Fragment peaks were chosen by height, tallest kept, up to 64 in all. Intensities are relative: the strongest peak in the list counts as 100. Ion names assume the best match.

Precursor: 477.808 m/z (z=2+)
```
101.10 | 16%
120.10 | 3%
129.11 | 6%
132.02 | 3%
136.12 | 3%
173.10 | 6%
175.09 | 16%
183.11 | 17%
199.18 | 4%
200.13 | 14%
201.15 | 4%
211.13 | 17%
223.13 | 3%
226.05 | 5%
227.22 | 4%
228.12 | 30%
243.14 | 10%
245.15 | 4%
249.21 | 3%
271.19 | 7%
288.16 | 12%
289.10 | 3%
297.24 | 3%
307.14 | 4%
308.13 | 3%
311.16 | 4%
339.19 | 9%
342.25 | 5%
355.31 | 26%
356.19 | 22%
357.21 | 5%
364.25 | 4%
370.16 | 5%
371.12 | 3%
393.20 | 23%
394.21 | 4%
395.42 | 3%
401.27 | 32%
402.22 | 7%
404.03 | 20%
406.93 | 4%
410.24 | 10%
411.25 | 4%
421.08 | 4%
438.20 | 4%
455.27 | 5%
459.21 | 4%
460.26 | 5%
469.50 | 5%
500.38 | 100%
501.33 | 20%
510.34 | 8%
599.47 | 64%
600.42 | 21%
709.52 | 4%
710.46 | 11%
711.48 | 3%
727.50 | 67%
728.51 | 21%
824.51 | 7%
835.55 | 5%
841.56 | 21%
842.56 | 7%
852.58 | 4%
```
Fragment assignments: 500.38 y4 | 727.50 y6 | 599.47 y5 | 401.27 y3 | 228.12 b2 | 356.19 b3 | 600.42 y5 M+1 | 841.56 y7 | 728.51 y6 M+1 | 501.33 y4 M+1 | 211.13 b2-NH3 | 175.09 y1 | 200.13 a2 | 288.16 y2 | 710.46 y6-NH3 | 339.19 b3-NH3 | 842.56 y7 M+1 | 271.19 y2-NH3 | 824.51 y7-NH3 | 402.22 y3 M+1 | 357.21 b3 M+1 | 455.27 b4 | 438.20 b4-NH3 | 364.25 y6++ | 711.48 y6-NH3 M+1
Likeliest peptide: LNQVVILR
Confidence: 99%
Competing matches: none close
Calculated mass: 953.6022 Da
Share of listed intensity explained: 67%
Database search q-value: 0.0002
Protein: Cell shape-determining protein MreC (Ccel_2562, B8I6P8)
Organism: Ruminiclostridium cellulolyticum
Stretches of unproven order: none

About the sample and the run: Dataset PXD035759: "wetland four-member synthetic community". Experimental condition: organism: Ruminiclostridium cellulolyticum + Desulfovibrio vulgaris + Methanospirillum hungatei + Methanosaeta concilii; strain: H10 + Hildenborough + JF-1 + GP6; material: cells (quad-culture cell pellet); medium: modified VM medium with 10 g/L cellulose. Protease: trypsin. Setup: LTQ Orbitrap Elite, HCD. Fragment tolerance: 0.5 m/z.